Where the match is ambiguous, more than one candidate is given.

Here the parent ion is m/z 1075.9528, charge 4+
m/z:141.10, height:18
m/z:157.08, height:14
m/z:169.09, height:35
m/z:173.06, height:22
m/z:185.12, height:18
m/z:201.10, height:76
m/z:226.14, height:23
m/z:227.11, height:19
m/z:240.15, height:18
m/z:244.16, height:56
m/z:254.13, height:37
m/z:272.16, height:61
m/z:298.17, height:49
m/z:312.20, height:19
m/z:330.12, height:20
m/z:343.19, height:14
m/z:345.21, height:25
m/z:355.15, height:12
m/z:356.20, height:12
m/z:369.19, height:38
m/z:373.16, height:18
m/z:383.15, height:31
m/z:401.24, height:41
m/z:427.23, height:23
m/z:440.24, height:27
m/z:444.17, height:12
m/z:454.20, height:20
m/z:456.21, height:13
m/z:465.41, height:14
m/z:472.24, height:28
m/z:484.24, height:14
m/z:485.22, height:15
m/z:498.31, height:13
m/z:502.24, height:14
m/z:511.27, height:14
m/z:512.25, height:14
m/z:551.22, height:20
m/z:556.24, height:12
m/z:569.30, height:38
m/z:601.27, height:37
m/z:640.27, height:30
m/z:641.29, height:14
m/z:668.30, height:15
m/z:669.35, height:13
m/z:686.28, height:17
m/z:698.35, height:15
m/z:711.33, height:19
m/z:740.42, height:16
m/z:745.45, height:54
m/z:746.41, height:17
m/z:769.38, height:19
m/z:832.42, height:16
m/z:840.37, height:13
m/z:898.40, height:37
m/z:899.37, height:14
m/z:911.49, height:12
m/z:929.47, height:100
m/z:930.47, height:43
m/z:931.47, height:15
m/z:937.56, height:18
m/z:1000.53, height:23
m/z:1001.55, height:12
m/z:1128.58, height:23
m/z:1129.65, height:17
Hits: no confident match

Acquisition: Sample source (organism): Mus musculus. Instrument for these spectra: Orbitrap Fusion Lumos. Fragment masses are of low resolution, good to about 0.5 m/z.